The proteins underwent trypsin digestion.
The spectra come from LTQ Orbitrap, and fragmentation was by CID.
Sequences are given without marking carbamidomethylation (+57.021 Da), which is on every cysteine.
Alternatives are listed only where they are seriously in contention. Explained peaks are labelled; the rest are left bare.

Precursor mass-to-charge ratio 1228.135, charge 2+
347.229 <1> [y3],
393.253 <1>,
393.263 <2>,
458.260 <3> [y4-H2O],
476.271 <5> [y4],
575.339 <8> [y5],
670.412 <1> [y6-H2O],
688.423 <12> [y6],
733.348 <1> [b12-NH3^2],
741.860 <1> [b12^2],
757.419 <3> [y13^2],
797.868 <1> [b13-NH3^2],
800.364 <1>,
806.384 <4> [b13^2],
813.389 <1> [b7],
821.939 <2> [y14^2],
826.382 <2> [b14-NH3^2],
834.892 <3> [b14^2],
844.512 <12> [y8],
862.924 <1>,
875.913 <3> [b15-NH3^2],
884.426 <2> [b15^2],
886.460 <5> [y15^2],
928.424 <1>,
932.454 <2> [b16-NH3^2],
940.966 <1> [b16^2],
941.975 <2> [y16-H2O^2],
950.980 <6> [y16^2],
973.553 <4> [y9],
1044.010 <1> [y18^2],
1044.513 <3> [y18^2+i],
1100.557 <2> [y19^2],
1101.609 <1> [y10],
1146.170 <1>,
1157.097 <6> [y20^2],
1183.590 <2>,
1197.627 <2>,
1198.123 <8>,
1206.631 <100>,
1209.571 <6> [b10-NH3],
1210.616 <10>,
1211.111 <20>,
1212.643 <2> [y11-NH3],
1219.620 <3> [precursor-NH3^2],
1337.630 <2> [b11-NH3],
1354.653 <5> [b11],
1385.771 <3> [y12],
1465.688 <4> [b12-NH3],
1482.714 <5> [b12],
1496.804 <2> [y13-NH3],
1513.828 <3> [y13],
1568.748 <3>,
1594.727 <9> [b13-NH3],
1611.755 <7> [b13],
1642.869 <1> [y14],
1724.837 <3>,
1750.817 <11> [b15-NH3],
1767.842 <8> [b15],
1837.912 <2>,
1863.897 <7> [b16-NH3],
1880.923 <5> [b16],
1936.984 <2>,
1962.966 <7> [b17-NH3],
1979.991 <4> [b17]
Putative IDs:
#1 [+43.0058]-VLLGEEEEQRQQEGVIVELSK: leaning
Measured neutral mass: 2454.255 Da